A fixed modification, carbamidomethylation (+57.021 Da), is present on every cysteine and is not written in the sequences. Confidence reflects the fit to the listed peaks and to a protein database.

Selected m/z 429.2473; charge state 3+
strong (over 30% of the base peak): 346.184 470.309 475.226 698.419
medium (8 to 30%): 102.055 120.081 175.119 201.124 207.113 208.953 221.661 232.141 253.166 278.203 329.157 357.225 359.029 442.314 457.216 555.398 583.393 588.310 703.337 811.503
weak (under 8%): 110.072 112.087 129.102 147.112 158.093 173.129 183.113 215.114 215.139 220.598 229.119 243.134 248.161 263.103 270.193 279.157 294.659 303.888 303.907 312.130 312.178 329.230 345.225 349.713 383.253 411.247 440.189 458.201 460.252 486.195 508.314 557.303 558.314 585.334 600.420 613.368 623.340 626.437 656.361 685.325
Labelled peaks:
m/z 102.055: immonium E
m/z 112.087: immonium R-NH3
m/z 158.093: y1-NH3
m/z 173.129: internal SL-CO
m/z 175.119: y1
m/z 183.113: internal SL-H2O
m/z 201.124: internal SL
m/z 215.114: y2-NH3
m/z 215.139: internal LE-CO
m/z 229.119: internal LD
m/z 232.141: y2
m/z 243.134: internal LE
m/z 253.166: b2-NH3
m/z 270.193: b2
m/z 294.659: y5++
m/z 329.157: y3-NH3
m/z 329.230: a3
m/z 346.184: y3
m/z 349.713: b6++
m/z 357.225: b3
m/z 442.314: a4
m/z 457.216: y4-H2O
m/z 458.201: y4-NH3
m/z 470.309: b4
m/z 475.226: y4
m/z 555.398: a5
m/z 583.393: b5
m/z 588.310: y5
m/z 685.325: y6-H2O
m/z 698.419: b6
m/z 703.337: y6
m/z 811.503: b7
Putative peptide: LRSLLDLENGR - 99%
Chemical formula: C54H96N18O18; Cleavages seen: 9 of 10; Protein match: Periplakin (PPL, O60437); Location: 808-818; Precursor neutral mass: 1284.720 Da; Order not shown by the fragments: L1-R2

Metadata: The sample under study is from Homo sapiens. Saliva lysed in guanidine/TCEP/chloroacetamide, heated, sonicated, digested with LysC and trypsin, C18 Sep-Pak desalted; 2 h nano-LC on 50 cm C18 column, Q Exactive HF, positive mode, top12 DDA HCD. Experimental condition: material: stimulated saliva; extract: LysC and trypsin digest; method: nano-LC C18 reversed phase, Q Exactive HF, top12 DDA HCD. Digestion: trypsin. Fragmentation by HCD.